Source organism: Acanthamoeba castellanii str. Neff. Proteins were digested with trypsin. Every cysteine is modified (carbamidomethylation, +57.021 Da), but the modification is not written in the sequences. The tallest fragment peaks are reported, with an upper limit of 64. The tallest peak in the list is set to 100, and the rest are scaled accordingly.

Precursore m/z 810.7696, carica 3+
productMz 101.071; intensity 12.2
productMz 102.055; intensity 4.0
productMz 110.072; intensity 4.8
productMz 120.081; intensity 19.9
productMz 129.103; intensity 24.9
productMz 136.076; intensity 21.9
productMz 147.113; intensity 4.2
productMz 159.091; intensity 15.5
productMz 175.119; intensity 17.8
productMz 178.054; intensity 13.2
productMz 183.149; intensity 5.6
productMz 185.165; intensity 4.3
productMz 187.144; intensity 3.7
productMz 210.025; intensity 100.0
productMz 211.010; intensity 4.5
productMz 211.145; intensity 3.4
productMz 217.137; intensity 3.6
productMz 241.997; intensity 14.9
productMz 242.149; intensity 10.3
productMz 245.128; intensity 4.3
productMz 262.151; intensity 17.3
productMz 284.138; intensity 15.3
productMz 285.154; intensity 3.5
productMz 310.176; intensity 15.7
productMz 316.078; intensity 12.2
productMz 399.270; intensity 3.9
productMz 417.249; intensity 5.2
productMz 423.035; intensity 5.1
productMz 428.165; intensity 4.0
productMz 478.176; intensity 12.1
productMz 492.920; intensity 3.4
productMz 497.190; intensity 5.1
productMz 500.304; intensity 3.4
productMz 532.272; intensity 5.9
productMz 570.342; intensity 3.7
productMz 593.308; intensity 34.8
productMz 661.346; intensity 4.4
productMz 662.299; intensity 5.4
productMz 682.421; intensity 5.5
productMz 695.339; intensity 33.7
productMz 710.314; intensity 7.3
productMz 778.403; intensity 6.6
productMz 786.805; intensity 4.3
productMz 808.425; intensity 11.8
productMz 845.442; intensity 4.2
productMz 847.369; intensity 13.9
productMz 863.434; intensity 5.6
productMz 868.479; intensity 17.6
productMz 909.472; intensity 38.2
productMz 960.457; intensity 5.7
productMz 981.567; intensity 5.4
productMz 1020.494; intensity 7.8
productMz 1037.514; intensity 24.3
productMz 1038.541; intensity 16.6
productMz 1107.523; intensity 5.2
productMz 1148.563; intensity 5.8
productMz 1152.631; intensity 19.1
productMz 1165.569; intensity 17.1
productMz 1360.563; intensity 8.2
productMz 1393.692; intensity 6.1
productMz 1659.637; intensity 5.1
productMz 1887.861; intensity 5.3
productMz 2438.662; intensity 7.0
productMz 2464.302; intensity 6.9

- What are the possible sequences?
  KLQAQLGELGNLQQTLYDLER - confident

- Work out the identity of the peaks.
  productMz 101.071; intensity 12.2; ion immonium Q
productMz 102.055; intensity 4.0; ion immonium E
productMz 110.072; intensity 4.8; ion ?
productMz 120.081; intensity 19.9; ion ?
productMz 129.103; intensity 24.9; ion ?
productMz 136.076; intensity 21.9; ion immonium Y
productMz 147.113; intensity 4.2; ion ?
productMz 159.091; intensity 15.5; ion ?
productMz 175.119; intensity 17.8; ion y1
productMz 178.054; intensity 13.2; ion ?
productMz 183.149; intensity 5.6; ion ?
productMz 185.165; intensity 4.3; ion ?
productMz 187.144; intensity 3.7; ion ?
productMz 210.025; intensity 100.0; ion ?
productMz 211.010; intensity 4.5; ion ?
productMz 211.145; intensity 3.4; ion ?
productMz 217.137; intensity 3.6; ion ?
productMz 241.997; intensity 14.9; ion ?
productMz 242.149; intensity 10.3; ion ?
productMz 245.128; intensity 4.3; ion ?
productMz 262.151; intensity 17.3; ion ?
productMz 284.138; intensity 15.3; ion ?
productMz 285.154; intensity 3.5; ion int(LGN)
productMz 310.176; intensity 15.7; ion ?
productMz 316.078; intensity 12.2; ion ?
productMz 399.270; intensity 3.9; ion ?
productMz 417.249; intensity 5.2; ion y3
productMz 423.035; intensity 5.1; ion ?
productMz 428.165; intensity 4.0; ion ?
productMz 478.176; intensity 12.1; ion ?
productMz 492.920; intensity 3.4; ion ?
productMz 497.190; intensity 5.1; ion ?
productMz 500.304; intensity 3.4; ion ?
productMz 532.272; intensity 5.9; ion y4
productMz 570.342; intensity 3.7; ion ?
productMz 593.308; intensity 34.8; ion ?
productMz 661.346; intensity 4.4; ion ?
productMz 662.299; intensity 5.4; ion ?
productMz 682.421; intensity 5.5; ion b6
productMz 695.339; intensity 33.7; ion y5
productMz 710.314; intensity 7.3; ion ?
productMz 778.403; intensity 6.6; ion ?
productMz 786.805; intensity 4.3; ion ?
productMz 808.425; intensity 11.8; ion y6
productMz 845.442; intensity 4.2; ion ?
productMz 847.369; intensity 13.9; ion ?
productMz 863.434; intensity 5.6; ion ?
productMz 868.479; intensity 17.6; ion b8
productMz 909.472; intensity 38.2; ion y7
productMz 960.457; intensity 5.7; ion ?
productMz 981.567; intensity 5.4; ion b9
productMz 1020.494; intensity 7.8; ion y8-NH3
productMz 1037.514; intensity 24.3; ion y8
productMz 1038.541; intensity 16.6; ion ?
productMz 1107.523; intensity 5.2; ion ?
productMz 1148.563; intensity 5.8; ion y9-NH3
productMz 1152.631; intensity 19.1; ion b11
productMz 1165.569; intensity 17.1; ion y9
productMz 1360.563; intensity 8.2; ion ?
productMz 1393.692; intensity 6.1; ion ?
productMz 1659.637; intensity 5.1; ion ?
productMz 1887.861; intensity 5.3; ion ?
productMz 2438.662; intensity 7.0; ion ?
productMz 2464.302; intensity 6.9; ion ?

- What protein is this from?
  Transcriptional repressor TUP1, putative (ACA1_359710, L8HEZ3), residues 47 to 67.